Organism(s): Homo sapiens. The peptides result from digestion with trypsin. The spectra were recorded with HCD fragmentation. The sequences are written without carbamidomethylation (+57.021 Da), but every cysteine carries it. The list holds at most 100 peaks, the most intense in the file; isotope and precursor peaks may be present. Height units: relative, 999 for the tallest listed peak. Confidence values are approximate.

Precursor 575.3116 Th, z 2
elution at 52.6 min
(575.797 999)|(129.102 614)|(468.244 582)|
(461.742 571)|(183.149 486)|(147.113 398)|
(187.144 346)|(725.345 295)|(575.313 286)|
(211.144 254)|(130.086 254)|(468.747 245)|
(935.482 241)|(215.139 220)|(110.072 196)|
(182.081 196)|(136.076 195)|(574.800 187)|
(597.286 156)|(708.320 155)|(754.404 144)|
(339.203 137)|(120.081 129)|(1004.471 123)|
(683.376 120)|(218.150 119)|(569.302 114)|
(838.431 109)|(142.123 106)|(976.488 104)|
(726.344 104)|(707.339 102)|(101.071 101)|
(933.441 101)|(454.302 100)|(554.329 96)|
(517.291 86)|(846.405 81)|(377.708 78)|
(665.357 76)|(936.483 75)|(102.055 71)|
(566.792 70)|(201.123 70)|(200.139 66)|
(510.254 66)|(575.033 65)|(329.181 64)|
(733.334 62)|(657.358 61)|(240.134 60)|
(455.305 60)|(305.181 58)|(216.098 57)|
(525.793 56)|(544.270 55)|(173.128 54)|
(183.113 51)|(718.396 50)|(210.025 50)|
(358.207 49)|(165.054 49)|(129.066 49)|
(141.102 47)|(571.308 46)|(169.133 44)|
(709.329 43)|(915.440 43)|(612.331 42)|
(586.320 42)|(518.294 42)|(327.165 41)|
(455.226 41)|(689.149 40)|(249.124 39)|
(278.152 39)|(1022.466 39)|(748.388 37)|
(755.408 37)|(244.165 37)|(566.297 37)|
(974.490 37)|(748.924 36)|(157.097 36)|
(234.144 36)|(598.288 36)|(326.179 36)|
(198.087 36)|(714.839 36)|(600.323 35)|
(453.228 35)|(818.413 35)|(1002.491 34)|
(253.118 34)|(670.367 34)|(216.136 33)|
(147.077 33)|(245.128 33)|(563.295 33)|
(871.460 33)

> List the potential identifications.
ITPIQSKEAY (almost certain, 99%)

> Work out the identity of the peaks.
m/z 182.081: y1
m/z 253.118: y2
m/z 510.254: y4
m/z 597.286: y5
m/z 725.345: y6
m/z 838.431: y7
m/z 935.482: y8
m/z 468.244: y8++
m/z 215.139: b2
m/z 707.339: y6-H2O
m/z 708.320: y6-NH3
m/z 187.144: a2
m/z 566.792: precursor-NH3++
m/z 575.313: precursor++
m/z 329.181: internal IQS
m/z 339.203: internal PIQ
m/z 554.329: internal PIQSK
m/z 683.376: internal PIQSKE
m/z 101.071: immonium Q
m/z 102.055: immonium E
m/z 136.076: immonium Y
m/z 468.747: y8++ M+1
m/z 598.288: y5 M+1
m/z 709.329: y6-NH3 M+1
m/z 726.344: y6 M+1
m/z 936.483: y8 M+1

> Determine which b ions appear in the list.
b2.